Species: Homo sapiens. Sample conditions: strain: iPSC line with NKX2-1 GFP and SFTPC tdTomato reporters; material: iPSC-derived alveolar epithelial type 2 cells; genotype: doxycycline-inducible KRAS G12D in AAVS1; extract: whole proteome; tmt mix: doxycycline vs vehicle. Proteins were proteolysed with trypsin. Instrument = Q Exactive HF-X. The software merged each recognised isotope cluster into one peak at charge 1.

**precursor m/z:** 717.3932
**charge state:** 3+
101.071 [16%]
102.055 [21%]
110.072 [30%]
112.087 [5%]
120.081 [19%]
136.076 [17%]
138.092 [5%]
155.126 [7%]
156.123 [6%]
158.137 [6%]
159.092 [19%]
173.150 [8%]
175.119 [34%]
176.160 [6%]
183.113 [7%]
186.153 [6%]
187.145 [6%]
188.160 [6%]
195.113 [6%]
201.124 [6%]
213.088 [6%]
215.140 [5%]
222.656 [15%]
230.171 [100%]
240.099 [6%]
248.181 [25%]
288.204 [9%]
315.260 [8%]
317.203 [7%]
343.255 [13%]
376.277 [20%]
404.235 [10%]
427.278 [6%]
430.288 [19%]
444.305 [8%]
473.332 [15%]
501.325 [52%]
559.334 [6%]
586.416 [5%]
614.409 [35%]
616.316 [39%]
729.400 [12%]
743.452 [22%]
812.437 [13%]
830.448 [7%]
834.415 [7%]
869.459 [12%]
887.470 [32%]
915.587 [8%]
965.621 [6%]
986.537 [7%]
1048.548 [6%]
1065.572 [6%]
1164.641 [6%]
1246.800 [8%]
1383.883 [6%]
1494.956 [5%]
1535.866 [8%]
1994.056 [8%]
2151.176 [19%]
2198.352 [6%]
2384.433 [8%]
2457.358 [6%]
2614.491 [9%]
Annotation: 230.171 intact tag; 616.316 b4; 175.119 y1; 887.470 b7; 102.055 imm E; 136.076 imm Y; 222.656 y3++; 812.437 b6-H2O; 729.400 b5; 869.459 b7-H2O; 404.235 b2; 444.305 y3; 830.448 b6; 834.415 y6-NH3; 317.203 b1; 986.537 b8; 559.334 y4; 1048.548 y8-NH3; 1065.572 y8; 1164.641 y9; 427.278 y3-NH3; 112.087 imm R-NH3
Top candidate: (+229.16)-SSPDLTGVVTIYEDLRR, probability 99%
PTMs: a TMT 6/10/11-plex tag on the N-terminus; Chemical formula: C91[13C]4H157N24[15N]O31; Monoisotopic mass: 2149.1582 Da; Precursor mass error: -0.2 ppm; Matched intensity: 43%; Bond coverage: 11 of 16; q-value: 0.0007; Organism: Homo sapiens; Precursor neutral mass: 2149.158 Da